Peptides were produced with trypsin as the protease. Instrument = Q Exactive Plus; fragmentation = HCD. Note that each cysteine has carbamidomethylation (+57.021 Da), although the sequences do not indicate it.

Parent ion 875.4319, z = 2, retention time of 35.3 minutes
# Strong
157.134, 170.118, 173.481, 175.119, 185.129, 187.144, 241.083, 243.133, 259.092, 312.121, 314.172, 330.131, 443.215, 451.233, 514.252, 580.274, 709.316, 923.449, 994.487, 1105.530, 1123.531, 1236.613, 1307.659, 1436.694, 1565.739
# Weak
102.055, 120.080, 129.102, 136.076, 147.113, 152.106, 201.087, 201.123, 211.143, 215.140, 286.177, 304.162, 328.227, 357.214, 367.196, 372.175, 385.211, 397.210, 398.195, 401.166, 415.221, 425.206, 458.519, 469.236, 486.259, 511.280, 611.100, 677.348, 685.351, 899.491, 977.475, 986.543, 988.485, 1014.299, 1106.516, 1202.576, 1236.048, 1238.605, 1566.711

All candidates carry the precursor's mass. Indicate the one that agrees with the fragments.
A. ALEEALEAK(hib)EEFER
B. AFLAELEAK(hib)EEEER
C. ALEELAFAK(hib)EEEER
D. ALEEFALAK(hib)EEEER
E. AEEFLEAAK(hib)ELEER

Candidate A. b and y ions matched to peaks: 16 for A, 2 for B, 9 for C, 8 for D and 4 for E.

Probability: 0.90
Matched peaks:
175.119	y1+
304.162	y2+
451.233	y3+
580.274	y4+
709.316	y5+
923.449	y6+
994.487	y7+
1123.531	y8+
1236.613	y9+
1307.659	y10+
1436.694	y11+
1565.739	y12+
185.129	b2+
314.172	b3+
443.215	b4+
514.252	b5+
425.206	b4-H2O+
157.134	a2+
286.177	a3+
415.221	a4+
486.259	a5+
201.087	internal-EA
215.140	internal-LE-CO
241.083	internal-EE-H2O
243.133	internal-LE
259.092	internal-EE
312.121	internal-EEA-H2O
330.131	internal-EEA
372.175	internal-LEE
385.211	internal-ALEA
102.055	imm. E
120.080	imm. F